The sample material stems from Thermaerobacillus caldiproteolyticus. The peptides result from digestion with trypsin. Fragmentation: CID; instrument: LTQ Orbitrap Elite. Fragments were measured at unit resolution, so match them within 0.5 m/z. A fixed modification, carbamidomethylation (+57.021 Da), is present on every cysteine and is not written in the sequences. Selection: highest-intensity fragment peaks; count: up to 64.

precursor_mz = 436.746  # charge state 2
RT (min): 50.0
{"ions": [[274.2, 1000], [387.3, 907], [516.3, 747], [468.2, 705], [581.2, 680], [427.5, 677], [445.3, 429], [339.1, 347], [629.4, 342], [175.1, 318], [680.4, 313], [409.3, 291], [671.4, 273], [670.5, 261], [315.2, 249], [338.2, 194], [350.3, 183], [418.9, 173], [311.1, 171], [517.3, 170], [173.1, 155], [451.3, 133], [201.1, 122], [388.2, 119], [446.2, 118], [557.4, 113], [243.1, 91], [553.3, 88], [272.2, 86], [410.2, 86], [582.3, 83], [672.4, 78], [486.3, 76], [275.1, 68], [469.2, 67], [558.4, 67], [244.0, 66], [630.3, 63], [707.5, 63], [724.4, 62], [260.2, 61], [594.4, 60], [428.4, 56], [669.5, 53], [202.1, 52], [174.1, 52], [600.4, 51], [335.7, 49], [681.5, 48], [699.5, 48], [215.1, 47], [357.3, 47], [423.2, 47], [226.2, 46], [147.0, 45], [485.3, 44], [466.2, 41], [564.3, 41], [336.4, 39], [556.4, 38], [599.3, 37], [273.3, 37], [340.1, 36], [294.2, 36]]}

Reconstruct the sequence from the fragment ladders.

The neutral mass is 871.477 Da for the 2+ precursor at m/z 436.746.

y ions: C-terminus first, starting mass water plus a proton (19.018):
y1 175.1: +156.1 = R
y2 274.2: +99.1 = V
y3 387.3: +113.1 = L/I
y4 516.3: +129.0 = E
y5 629.4: +113.1 = L/I
Whole peptide (MH+) minus the last y ion: 243.1 = possibly D + K/Q, or E + N, or G + W, or R + S

b ions read from the N-terminal end; the starting point is a proton (1.007):
b(n) 357.3: +356.3 = residues left unassigned
b(n) 486.3: +129.0 = E
b(n) 599.3: +113.0 = L/I
Interval from the last b ion to the full peptide (MH+ less H2O): 255.2 = possibly R + V

The steps fix <gap 243.1>LELVR, where a mass stands for residues that they leave open. L stands for leucine or isoleucine, which have the same mass.

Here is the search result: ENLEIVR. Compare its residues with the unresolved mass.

243.1 = EN (calculated 243.086)
Total: 871.476 Da calculated, 871.477 Da from the precursor.

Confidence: 99%
Peaks accounted for: y1+ = 175.1 | y2+ = 274.2 | y3+ = 387.3 | y4+ = 516.3 | y5+ = 629.4 | y5++ = 315.2 | b3+ = 357.3 | b4+ = 486.3 | b5+ = 599.3 | b3-H2O+ = 339.1 | b4-H2O+ = 468.2 | b5-H2O+ = 581.2 | b6-H2O+ = 680.4 | p-H2O++ = 427.5 | y3+ isotope = 388.2 | y4+ isotope = 517.3 | y5+ isotope = 630.3 | b6-H2O+ isotope = 681.5